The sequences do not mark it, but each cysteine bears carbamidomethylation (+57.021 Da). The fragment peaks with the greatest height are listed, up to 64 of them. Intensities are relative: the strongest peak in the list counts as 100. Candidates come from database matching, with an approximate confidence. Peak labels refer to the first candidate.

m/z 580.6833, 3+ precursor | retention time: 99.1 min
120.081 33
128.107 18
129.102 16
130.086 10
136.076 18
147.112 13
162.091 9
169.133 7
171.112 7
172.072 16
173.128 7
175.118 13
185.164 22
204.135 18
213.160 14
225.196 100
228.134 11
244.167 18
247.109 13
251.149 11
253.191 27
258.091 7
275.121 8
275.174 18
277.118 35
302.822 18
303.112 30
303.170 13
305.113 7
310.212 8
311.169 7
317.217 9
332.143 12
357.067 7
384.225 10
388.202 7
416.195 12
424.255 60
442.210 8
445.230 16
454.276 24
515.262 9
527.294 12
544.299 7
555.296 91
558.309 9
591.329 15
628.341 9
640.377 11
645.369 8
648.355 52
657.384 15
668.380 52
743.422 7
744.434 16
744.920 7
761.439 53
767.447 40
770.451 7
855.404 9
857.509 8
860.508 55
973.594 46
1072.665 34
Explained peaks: 147.112 = y1 | 204.135 = y2 | 317.217 = y3 | 454.276 = y4 | 591.329 = y5 | 648.355 = y6 | 761.439 = y7 | 860.508 = y8 | 973.594 = y9 | 1072.665 = y10 | 744.434 = y14 2+ | 253.191 = b2 | 310.212 = b3 | 424.255 = b4 | 555.296 = b5 | 668.380 = b6 | 767.447 = b7 | 129.102 = y1-H2O | 130.086 = y1-NH3 | 225.196 = a2 | 171.112 = internal LG | 172.072 = internal GN | 185.164 = internal IV-CO | 213.160 = internal IV | 251.149 = internal HL | 303.112 = internal GNM | 332.143 = internal GHH | 416.195 = internal LGNM | 445.230 = internal LGHH
Candidate: (+26.02)-LLGNMIVIVLGHHLGK - 90%
PTMs: an acetaldehyde adduct on the N-terminus; Theoretical neutral mass: 1739.0280 Da; Precursor error: +0.0 ppm; Share of listed intensity explained: 69%; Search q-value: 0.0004; Neutral mass: 1739.028 Da; Order taken from the database: L1-L2

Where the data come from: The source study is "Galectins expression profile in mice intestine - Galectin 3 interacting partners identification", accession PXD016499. The specimen is from Mus musculus. The study asks whether glycolipid- and galectin-driven (GL-Lect) endocytosis operates in mouse intestinal enterocytes. Galectins in jejunum enterocyte lysates were enriched with lactose beads and identified by MS. His-tagged galectin-3 bound to jejunum (versus PBS alone) was pulled down with Ni-NTA to identify its binding partners. Sample details: strain: C57BL/6; material: jejunum enterocytes. The peptides come from proteins digested with trypsin. The fragmentation method was HCD.